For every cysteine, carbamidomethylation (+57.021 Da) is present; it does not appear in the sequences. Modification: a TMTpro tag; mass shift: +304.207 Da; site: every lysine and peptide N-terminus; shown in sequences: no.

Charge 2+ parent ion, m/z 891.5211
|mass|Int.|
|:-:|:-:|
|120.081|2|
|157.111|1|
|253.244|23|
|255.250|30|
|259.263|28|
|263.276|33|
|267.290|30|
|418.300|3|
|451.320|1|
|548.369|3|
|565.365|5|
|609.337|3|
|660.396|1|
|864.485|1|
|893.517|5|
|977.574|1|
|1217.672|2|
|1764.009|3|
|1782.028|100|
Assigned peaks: {"451.320": "y1+ +K", "548.369": "y2+ +P", "660.396": "b3+ +NLQ", "864.485": "b5+ +GF", "977.574": "b6+ +L", "1782.028": "p+", "120.081": "immonium F"}
Call: NLQGFLEQPK 90%
Molecular formula: C69[13C]14H134N16[15N]4O22
Theoretical neutral mass: 1781.0333 Da
Error: -3.2 ppm
Intensity explained: 40%
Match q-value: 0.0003
Measured neutral mass: 1781.028 Da
Order taken from the database: N1-Q3, G4-F5, E7-Q8

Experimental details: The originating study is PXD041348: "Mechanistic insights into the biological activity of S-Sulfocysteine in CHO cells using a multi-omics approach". The biological material was derived from Cricetulus griseus. Sample details: run type: fraction series; strain: CHO-K1 GS; material: cells; extract: tryptic peptides, high pH reversed-phase fraction; fraction: fraction 3. Digestion enzyme: trypsin. These spectra were measured on timsTOF Pro.